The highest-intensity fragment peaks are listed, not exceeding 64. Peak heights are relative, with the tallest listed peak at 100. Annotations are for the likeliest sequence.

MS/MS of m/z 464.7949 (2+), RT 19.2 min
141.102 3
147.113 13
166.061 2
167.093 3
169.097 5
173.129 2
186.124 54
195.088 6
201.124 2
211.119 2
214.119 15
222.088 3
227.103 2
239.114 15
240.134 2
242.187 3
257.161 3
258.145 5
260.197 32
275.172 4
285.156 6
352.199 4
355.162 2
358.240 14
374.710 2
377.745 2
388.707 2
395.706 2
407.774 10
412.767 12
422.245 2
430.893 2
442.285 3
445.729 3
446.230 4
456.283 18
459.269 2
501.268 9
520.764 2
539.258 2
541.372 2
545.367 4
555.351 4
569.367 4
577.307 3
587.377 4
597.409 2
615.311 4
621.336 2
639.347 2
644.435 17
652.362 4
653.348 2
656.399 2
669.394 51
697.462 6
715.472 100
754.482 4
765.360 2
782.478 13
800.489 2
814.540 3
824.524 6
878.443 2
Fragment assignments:
y_1 147.113
y_2 260.197
y_6 715.472
y_6++ 358.240
y_7 814.540
y_7++ 407.774
b_2 214.119
b_6 669.394
b_7 782.478
y_2-H2O 242.187
y_6-H2O 697.462
b_6-NH3 652.362
a_2 186.124
a_7 754.482
precursor-NH3++ 456.283
ID: NVLVKDLK [fair, 70%]
Neutral mass: 927.575 Da
Probably mixed in: THLSLSHNPEQK [z=3] - b_2 239.114, y_2 275.172, b_3 352.199, y_4 501.268, y_5 615.311, b_6 639.347

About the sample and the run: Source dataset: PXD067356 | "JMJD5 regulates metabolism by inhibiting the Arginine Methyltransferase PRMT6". Organisms in this study: Homo sapiens and Mus musculus. Recorded for this sample: genotype: JMJD5 catalytically dead mutant. Cleavage enzyme: trypsin. Acquisition: HCD on Orbitrap Fusion Lumos.